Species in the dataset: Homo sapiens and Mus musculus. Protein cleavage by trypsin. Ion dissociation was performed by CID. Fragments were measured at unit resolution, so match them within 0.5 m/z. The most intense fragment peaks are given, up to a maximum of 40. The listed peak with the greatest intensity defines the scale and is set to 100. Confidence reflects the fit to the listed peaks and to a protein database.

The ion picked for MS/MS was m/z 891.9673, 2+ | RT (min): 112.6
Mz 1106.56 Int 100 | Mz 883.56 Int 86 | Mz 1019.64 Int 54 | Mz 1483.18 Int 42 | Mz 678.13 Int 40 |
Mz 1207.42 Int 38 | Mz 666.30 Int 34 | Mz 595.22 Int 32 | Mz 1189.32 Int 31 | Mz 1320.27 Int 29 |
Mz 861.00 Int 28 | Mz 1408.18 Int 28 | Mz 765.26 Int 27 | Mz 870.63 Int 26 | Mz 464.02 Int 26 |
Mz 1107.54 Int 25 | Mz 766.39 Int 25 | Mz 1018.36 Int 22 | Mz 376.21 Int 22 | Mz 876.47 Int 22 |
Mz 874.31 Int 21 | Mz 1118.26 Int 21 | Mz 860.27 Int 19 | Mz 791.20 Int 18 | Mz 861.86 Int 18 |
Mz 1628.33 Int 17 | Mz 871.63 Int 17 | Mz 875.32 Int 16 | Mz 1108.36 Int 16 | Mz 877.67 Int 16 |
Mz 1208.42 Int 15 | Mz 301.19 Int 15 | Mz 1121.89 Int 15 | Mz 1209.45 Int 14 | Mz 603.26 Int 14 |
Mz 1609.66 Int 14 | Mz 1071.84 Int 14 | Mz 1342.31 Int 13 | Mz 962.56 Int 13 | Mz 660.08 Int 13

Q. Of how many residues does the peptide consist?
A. It contains 14 residues.

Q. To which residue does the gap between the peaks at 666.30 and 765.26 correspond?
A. Measured gap 98.96 versus residue mass 99.07: a match to valine (V).

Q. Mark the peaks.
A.
mz,ion
874.31,y7
1018.36,y9
301.19,b1
464.02,b2
595.22,b3
666.30,b4
765.26,b5
660.08,y5 or y12++

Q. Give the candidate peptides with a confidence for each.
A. (+229.16)-AYMAVGSLTINEER
Confidence: confident, 99%
Other candidates: none